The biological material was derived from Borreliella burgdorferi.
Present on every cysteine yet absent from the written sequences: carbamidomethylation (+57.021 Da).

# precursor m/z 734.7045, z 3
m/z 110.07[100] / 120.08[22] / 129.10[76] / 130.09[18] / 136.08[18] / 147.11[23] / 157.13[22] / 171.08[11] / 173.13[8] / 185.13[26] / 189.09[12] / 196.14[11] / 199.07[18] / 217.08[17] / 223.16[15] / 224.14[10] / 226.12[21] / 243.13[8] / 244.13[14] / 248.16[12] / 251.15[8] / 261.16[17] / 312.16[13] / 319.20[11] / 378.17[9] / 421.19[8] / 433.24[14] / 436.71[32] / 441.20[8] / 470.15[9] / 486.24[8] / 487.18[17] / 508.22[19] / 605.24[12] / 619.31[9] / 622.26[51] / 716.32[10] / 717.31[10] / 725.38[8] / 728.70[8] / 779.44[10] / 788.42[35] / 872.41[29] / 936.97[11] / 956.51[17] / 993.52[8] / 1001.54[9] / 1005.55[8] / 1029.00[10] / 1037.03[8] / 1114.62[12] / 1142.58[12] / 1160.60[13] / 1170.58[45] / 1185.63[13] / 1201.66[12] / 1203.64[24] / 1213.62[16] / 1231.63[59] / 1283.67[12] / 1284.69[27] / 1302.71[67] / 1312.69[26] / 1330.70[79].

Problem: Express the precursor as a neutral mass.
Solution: Neutral mass: 2201.092 Da; formula: (m/z − 1.00728) × 3.

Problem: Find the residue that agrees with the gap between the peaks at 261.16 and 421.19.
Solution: It works out to 160.03, which fits cysteine (C) with carbamidomethylation (residue mass 160.03).

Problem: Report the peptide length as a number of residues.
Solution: A total of 19 residues.

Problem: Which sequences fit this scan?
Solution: ESLEILRDFGAVHINSCNK
How sure: very high, 99%

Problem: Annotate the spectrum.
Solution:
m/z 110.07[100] Imm-H / 120.08[22] Imm-F / 129.10[76] y1-H2O / 130.09[18] y1-NH3 / 136.08[18] unknown / 147.11[23] y1 / 157.13[22] unknown / 171.08[11] unknown / 173.13[8] unknown / 185.13[26] unknown / 189.09[12] a2 / 196.14[11] unknown / 199.07[18] b2-H2O / 217.08[17] b2 / 223.16[15] int HI-CO / 224.14[10] unknown / 226.12[21] unknown / 243.13[8] int LE / 244.13[14] y2-NH3 / 248.16[12] unknown / 251.15[8] int HI / 261.16[17] y2 / 312.16[13] b3-H2O / 319.20[11] unknown / 378.17[9] unknown / 421.19[8] y3 / 433.24[14] unknown / 436.71[32] y7²⁺ / 441.20[8] b4-H2O / 470.15[9] unknown / 486.24[8] y8²⁺ / 487.18[17] unknown / 508.22[19] y4 / 605.24[12] y5-NH3 / 619.31[9] unknown / 622.26[51] y5 / 716.32[10] unknown / 717.31[10] unknown / 725.38[8] b13-H2O²⁺ / 728.70[8] prec-H2O³⁺ / 779.44[10] unknown / 788.42[35] unknown / 872.41[29] y7 / 936.97[11] y16²⁺ / 956.51[17] b8 / 993.52[8] y17²⁺ / 1001.54[9] unknown / 1005.55[8] unknown / 1029.00[10] unknown / 1037.03[8] y18²⁺ / 1114.62[12] unknown / 1142.58[12] b10-H2O / 1160.60[13] b10 / 1170.58[45] unknown / 1185.63[13] unknown / 1201.66[12] unknown / 1203.64[24] a11 / 1213.62[16] b11-H2O / 1231.63[59] b11 / 1283.67[12] unknown / 1284.69[27] unknown / 1302.71[67] a12 / 1312.69[26] b12-H2O / 1330.70[79] b12.

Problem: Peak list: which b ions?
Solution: b2, b8, b10, b11 and b12.

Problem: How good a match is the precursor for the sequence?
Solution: The error is +0.8 ppm, given a calculated m/z of 734.7039.

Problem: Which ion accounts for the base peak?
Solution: Peak m/z 110.07 -> Imm-H: the immonium ion of histidine.